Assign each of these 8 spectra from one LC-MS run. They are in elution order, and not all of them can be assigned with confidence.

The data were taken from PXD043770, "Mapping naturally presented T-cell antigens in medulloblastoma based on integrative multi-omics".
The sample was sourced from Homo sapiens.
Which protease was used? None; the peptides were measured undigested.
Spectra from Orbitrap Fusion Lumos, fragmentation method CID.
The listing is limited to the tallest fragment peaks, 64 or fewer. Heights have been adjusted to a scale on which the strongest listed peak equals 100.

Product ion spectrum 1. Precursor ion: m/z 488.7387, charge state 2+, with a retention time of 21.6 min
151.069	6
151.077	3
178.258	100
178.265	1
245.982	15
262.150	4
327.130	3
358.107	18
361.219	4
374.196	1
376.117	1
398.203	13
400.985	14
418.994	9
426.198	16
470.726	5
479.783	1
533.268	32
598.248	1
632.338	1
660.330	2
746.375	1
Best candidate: no confident match

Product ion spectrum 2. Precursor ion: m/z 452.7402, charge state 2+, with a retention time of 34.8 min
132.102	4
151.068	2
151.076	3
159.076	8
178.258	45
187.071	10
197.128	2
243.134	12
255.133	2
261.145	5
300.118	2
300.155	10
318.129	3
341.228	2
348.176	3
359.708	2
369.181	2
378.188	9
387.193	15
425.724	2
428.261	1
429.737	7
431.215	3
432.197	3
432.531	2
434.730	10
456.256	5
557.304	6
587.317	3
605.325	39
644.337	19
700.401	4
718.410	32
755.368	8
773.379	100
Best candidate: DAIRTSEI
Confidence: 95%
Assignments: 132.102: y(1), 159.076: a(2), 187.071: b(2), 243.134: y(2)-H2O, 261.145: y(2), 300.118: internal TSE-H2O, 300.155: b(3), 318.129: internal TSE, 341.228: internal AIR, 348.176: y(3), 359.708: y(6)^2, 378.188: b(7)-H2O^2, 387.193: b(7)^2, 428.261: a(4), 431.215: y(4)-H2O, 456.256: b(4), 557.304: b(5), 587.317: y(5)-H2O, 605.325: y(5), 644.337: b(6), 700.401: y(6)-H2O, 718.410: y(6), 755.368: b(7)-H2O, 773.379: b(7)

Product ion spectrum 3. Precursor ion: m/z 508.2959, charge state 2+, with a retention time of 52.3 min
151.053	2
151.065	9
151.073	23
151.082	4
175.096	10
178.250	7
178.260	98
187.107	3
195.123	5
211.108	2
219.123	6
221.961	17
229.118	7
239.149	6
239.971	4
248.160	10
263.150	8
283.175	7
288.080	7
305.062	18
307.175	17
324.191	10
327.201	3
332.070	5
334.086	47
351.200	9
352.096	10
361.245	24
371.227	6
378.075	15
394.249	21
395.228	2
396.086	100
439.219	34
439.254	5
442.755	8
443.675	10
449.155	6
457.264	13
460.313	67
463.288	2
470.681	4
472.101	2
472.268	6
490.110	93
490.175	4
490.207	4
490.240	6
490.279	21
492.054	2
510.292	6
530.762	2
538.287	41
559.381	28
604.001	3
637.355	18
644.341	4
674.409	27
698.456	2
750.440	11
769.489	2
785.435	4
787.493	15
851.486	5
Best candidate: none found

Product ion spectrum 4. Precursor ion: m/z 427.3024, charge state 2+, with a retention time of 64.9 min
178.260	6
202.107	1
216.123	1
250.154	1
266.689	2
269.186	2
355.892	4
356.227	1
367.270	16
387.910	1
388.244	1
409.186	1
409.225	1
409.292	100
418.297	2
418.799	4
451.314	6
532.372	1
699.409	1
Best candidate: unknown

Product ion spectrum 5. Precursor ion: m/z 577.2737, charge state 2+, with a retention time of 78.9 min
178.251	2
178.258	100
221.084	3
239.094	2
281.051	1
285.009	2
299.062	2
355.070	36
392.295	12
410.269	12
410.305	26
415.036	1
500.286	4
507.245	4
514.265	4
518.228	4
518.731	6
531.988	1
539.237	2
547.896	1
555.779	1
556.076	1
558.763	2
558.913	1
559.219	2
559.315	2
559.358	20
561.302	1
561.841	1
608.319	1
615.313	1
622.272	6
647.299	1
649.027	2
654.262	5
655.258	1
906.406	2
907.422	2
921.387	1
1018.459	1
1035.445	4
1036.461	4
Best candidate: not identified

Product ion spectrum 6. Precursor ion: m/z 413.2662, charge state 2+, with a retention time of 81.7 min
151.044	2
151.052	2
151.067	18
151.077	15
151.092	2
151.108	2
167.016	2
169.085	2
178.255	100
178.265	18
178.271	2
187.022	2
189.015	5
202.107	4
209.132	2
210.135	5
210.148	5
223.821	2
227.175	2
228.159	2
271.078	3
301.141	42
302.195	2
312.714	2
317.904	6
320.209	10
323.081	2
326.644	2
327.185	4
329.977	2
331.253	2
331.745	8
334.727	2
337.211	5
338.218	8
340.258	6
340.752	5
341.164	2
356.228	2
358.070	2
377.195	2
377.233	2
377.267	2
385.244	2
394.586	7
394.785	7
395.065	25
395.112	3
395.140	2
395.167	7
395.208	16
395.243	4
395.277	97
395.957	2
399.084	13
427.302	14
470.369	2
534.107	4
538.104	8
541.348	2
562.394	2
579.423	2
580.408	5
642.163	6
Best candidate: no peptide assigned

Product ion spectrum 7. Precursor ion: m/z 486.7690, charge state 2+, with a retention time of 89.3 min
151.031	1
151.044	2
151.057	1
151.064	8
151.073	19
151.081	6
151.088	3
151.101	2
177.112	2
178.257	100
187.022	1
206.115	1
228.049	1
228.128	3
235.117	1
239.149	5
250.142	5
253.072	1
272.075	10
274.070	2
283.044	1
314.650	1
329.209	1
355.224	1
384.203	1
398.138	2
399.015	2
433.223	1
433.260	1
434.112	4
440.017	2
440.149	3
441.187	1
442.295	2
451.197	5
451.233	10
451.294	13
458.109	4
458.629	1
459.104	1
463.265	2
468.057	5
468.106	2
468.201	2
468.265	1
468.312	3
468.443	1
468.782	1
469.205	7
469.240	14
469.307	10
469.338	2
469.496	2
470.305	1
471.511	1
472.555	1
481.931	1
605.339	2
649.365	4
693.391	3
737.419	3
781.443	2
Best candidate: no peptide assigned

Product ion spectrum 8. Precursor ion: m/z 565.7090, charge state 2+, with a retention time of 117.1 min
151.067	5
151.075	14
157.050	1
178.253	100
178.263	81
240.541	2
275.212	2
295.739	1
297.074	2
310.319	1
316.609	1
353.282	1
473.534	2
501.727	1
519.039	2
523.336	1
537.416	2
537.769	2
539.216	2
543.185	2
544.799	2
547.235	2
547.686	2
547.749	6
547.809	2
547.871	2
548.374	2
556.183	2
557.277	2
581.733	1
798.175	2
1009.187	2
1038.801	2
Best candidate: no peptide assigned